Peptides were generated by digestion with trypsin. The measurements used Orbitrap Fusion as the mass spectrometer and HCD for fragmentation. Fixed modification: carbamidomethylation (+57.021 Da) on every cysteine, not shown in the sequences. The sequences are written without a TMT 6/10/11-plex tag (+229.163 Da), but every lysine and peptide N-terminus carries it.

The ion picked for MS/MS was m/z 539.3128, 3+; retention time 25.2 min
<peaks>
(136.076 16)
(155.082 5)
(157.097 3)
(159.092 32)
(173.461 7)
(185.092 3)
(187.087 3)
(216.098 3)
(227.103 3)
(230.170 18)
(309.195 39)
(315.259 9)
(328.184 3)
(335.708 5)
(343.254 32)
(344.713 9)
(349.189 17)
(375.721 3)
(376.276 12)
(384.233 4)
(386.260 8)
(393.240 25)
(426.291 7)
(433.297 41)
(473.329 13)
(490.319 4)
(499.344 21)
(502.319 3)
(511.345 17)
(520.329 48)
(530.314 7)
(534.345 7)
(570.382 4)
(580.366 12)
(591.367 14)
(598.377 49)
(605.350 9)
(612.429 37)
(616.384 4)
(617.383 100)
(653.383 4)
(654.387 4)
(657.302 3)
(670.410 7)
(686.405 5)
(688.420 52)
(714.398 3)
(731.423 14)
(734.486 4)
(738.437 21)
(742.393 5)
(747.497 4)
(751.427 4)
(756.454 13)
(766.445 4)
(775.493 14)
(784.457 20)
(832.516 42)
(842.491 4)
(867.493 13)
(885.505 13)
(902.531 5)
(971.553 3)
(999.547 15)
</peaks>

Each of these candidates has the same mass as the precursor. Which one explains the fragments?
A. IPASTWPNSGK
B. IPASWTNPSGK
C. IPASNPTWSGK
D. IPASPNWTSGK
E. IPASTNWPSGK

B, which is IPASWTNPSGK. How many b and y ions does each candidate match? 8 for A, 12 for B, 6 for C, 6 for D and 9 for E.

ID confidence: 99%
Annotated peaks: 376.276: y1 | 433.297: y2 | 520.329: y3 | 617.383: y4 | 309.195: y4++ | 731.423: y5 | 343.254: b1 | 511.345: b3 | 598.377: b4 | 784.457: b5 | 885.505: b6 | 999.547: b7 | 502.319: y3-H2O | 714.398: y5-NH3 | 580.366: b4-H2O | 766.445: b5-H2O | 867.493: b6-H2O | 315.259: a1 | 570.382: a4 | 971.553: a7 | 157.097: internal PS-CO | 185.092: internal PS | 216.098: internal TN | 657.302: internal PASWTN | 159.092: imm(W) | 230.170: intact tag